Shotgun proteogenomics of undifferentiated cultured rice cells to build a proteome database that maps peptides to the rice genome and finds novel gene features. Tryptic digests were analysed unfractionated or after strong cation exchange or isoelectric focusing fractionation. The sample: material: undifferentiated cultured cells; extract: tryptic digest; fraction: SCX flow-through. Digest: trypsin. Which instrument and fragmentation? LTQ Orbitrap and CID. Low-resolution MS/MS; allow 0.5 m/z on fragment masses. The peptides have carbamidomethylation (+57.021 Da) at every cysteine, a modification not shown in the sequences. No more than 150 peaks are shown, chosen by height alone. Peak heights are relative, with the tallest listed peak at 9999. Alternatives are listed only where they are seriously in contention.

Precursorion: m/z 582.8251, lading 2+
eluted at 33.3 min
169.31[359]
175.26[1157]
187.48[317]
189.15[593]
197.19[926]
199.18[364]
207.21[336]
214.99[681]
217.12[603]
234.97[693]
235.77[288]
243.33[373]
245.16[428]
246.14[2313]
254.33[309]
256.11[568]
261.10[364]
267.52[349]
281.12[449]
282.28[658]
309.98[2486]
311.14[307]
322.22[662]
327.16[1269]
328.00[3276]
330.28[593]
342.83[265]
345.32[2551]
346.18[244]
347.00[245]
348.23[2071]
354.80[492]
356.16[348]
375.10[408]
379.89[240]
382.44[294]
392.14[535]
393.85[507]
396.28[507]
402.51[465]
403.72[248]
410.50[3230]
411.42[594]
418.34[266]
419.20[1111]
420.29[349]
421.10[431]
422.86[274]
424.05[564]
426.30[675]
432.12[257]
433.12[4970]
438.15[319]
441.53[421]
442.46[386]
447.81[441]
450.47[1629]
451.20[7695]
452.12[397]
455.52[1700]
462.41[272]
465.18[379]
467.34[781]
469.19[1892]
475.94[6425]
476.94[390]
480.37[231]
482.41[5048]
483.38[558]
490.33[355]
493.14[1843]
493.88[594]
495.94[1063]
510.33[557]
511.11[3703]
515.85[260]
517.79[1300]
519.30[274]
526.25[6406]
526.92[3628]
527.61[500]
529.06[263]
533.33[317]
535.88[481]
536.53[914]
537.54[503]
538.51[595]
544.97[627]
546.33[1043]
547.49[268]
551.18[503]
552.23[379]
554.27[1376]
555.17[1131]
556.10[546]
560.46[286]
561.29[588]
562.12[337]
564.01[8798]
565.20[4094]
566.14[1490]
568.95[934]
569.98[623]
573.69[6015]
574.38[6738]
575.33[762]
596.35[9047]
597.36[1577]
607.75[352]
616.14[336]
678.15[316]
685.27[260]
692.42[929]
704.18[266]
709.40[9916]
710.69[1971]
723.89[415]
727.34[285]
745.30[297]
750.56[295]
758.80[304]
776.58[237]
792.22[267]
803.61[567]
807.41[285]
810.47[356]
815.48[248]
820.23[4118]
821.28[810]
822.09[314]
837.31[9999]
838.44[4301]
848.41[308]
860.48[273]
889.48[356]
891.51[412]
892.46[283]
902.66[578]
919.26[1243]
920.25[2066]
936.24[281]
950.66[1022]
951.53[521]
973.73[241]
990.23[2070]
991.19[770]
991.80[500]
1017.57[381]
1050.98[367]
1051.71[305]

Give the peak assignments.
* 837.31 = y7
* 709.40 = y6
* 596.35 = y5
* 475.94 = y8(2+)
* 526.25 = y9(2+)
* 573.69 = prec-H2O(2+)
* 482.41 = y4
* 838.44 = y7 M+1
* 820.23 = b7
* 328.00 = b3
* 345.32 = y3
* 309.98 = b3-H2O
* 246.14 = y2
* 597.36 = y5 M+1
* 327.16 = y3-H2O
* 919.26 = b8
* 175.26 = y1
* 419.20 = y7(2+)
* 495.94 = b9(2+)
* 950.66 = y8
* 692.42 = y6-NH3
* 197.19 = b2-H2O
* 821.28 = b7 M+1
* 483.38 = y4 M+1
* 951.53 = y8 M+1

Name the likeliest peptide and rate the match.
#1 (+42.01)-ATLQLNHVAR, probability 99%

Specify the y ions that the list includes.
y1, y2, y3, y4, y5, y6, y7, y8 and y9.

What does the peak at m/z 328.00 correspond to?
Identity of m/z 328.00: b3 - the first 3 residues (ATL), charge 1+.

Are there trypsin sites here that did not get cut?
There are none.